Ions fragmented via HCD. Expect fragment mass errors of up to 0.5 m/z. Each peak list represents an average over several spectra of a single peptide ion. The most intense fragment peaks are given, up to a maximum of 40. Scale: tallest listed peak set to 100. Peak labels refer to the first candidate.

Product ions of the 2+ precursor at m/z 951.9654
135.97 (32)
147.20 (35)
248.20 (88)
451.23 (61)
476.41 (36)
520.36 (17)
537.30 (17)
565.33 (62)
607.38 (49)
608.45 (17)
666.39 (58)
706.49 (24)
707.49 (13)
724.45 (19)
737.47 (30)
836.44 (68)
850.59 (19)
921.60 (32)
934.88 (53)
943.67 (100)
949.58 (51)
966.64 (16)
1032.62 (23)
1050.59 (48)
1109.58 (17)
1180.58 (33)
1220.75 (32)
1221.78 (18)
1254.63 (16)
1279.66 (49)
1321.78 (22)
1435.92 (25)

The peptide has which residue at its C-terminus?
K, lysine.

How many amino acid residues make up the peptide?
Peptide length = 17 residues.

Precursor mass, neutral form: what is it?
1901.916 Da, obtained as 2 × (m/z − 1.00728).

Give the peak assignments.
* 147.20 = y1
* 248.20 = y2
* 451.23 = b4-NH3
* 476.41 = y4
* 565.33 = b5-NH3
* 607.38 = y5
* 608.45 = y5+i
* 666.39 = b6-NH3
* 706.49 = y6
* 707.49 = y6+i
* 836.44 = b8-NH3
* 949.58 = b9-NH3
* 966.64 = b9
* 1032.62 = y9-H2O
* 1050.59 = y9
* 1109.58 = b10-NH3
* 1180.58 = b11-NH3
* 1220.75 = y11
* 1221.78 = y11+i
* 1279.66 = b12-NH3
* 1321.78 = y12
* 1435.92 = y13

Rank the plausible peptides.
1. QAMHNTGILC(cam)AVMLDTK, confident, 99%